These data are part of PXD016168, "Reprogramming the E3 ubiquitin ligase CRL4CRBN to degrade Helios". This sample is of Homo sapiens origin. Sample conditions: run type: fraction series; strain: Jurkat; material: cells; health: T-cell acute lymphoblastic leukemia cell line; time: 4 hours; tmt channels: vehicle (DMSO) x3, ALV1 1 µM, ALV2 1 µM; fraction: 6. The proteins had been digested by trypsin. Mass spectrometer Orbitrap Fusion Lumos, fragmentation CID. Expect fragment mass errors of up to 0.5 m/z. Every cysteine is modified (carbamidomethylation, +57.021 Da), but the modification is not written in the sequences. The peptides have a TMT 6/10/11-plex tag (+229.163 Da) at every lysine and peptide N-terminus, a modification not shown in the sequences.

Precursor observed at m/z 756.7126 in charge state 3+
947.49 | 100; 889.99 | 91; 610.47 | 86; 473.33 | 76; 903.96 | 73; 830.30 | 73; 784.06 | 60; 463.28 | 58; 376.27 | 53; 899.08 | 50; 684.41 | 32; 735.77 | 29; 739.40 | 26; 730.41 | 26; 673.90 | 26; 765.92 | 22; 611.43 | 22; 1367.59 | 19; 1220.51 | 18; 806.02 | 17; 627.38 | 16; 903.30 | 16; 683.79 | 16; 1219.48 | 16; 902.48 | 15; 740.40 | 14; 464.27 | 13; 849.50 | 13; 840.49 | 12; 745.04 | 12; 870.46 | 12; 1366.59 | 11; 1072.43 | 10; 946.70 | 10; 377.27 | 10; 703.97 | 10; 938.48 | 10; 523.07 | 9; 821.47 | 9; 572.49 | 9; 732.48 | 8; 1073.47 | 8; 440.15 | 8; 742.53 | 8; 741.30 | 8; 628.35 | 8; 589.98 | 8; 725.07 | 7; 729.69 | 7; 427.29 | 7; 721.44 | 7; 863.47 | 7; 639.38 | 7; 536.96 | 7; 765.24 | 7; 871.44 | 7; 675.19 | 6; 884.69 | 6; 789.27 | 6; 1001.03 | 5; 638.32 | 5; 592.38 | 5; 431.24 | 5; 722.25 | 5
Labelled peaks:
ion	m/z
y3 or b9^2	610.47
b12^2	830.30
y2	463.28
y1	376.27
y4	739.40
b4	627.38
b13^2	903.30
b10^2	683.79
b9	1219.48
y5	902.48
y4 isotope	740.40
y2 isotope	464.27
b6	870.46
b10	1366.59
b8	1072.43
y1 isotope	377.27
y11^2	821.47
b8 isotope	1073.47
b5	742.53
b4 isotope	628.35
y7-H2O^2	589.98
y4-H2O	721.44
b8^2	536.96
b6 isotope	871.44
y3-H2O	592.38
b2	431.24
Leading candidate: NSPVDQSDFFYEFSK 0.99
Modifications: only the fixed ones
Molecular formula: C99[13C]8H152N20[15N]2O32
Mass error: +0.3 ppm
Matched intensity: 38%
Protein match: Terminal uridylyltransferase 7 (TUT7, Q5VYS8)
Taxon: Homo sapiens